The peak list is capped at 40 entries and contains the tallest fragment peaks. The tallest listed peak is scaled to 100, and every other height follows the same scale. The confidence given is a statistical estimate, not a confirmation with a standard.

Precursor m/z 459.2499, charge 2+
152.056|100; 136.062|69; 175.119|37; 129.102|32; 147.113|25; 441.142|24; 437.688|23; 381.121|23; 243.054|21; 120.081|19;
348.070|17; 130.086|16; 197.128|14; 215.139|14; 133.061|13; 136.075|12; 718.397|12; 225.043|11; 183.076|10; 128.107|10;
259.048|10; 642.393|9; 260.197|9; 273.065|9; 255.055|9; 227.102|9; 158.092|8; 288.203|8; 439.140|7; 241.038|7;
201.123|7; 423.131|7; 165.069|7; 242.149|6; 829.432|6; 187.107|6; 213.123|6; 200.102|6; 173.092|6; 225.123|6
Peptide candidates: {"AQDIETLK": "90%"}
Molecular formula: C39H68N10O15
Precursor error: -1.4 ppm
Explained intensity: 18%
Species: Homo sapiens
Measured neutral mass: 916.485 Da
Order taken from the database: A1-Q2, D3-T6
Matched peaks: 129.10 -> y1-H2O | 147.11 -> y1 | 130.09 -> y1-NH3 | 718.40 -> y6 | 183.08 -> b2-NH3 | 260.20 -> y2 | 829.43 -> y7-NH3 | 200.10 -> b2

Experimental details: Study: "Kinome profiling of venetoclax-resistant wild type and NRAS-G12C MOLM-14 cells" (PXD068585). The sample material stems from Homo sapiens. Experimental condition: strain: MOLM-14; material: cells; genotype: NRAS G12C; extract: multiplexed kinase inhibitor bead enrichment. Enzymatic digestion was performed using trypsin. Fragment spectra were generated by HCD and measured on Q Exactive HF.